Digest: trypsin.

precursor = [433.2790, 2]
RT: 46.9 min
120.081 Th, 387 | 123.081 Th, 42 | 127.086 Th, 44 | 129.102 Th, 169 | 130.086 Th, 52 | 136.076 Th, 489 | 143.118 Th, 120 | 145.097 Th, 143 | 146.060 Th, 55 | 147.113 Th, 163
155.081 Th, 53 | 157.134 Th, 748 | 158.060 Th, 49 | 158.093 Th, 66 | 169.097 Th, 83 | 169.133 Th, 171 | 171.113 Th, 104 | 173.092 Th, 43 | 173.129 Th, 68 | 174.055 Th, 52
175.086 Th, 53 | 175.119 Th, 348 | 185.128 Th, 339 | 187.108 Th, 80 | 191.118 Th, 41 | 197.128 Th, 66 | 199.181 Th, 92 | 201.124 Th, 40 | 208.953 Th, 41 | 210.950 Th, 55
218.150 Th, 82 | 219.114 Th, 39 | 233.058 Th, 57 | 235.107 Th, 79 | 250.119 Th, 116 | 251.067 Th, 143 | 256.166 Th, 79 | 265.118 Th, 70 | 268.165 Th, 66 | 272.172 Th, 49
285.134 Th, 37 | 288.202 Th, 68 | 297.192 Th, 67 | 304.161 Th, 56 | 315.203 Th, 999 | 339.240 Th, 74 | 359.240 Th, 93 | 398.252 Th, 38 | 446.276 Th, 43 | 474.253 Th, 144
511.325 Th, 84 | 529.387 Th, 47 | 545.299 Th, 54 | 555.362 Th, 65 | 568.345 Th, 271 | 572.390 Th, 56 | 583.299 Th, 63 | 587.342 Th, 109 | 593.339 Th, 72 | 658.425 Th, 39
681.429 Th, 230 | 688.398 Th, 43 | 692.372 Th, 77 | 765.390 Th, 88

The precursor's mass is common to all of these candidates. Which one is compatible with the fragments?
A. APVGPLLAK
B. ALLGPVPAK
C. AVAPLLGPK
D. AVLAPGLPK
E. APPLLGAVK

Answer: B

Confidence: 0.99
Annotation: 147.113 (y(1)), 218.150 (y(2)), 315.203 (y(3)), 511.325 (y(5)), 256.166 (y(5)^2), 568.345 (y(6)), 681.429 (y(7)), 185.128 (b(2)), 129.102 (y(1)-H2O), 130.086 (y(1)-NH3), 201.124 (y(2)-NH3), 297.192 (y(3)-H2O), 157.134 (a(2)), 268.165 (int. LGP)